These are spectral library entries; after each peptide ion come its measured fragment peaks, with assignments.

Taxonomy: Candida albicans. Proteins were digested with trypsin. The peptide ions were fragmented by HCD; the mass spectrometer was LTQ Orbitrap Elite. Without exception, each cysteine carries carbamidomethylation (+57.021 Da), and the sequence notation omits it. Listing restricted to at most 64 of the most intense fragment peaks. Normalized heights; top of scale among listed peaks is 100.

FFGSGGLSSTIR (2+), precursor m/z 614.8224
103.06 3
103.84 2
103.95 1
110.07 5
120.08 100 imm. F
129.10 3
130.09 1
136.08 4
145.06 2 int(GS)
147.11 1
155.09 2
158.09 1 y(1)-NH3
159.11 2
169.10 1
175.12 8 y(1)
177.10 2 int(FG-CO)
184.07 1
186.12 4
187.07 1
205.10 3 int(FG)
215.14 1 int(TI)
228.14 1 int(GGL)
235.11 2
243.14 2
249.10 1
259.11 1 int(GSGG)
266.13 1
267.15 36 a(2)
288.20 1 y(2)
292.13 1 int(FGS)
295.15 8 b(2)
352.17 3 b(3)
371.20 1
372.18 2
389.25 1 y(3)
458.75 1 y(10)-H2O^2+
476.29 3 y(4)
546.29 2 y(5)-NH3
563.32 10 y(5)
617.35 1
676.40 3 y(6)
733.42 6 y(7)
790.45 12 y(8)
854.46 1
877.48 9 y(9)
916.49 4 y(10)-H2O
934.50 47 y(10)
1081.57 4 y(11)
Posterior probability: 0.99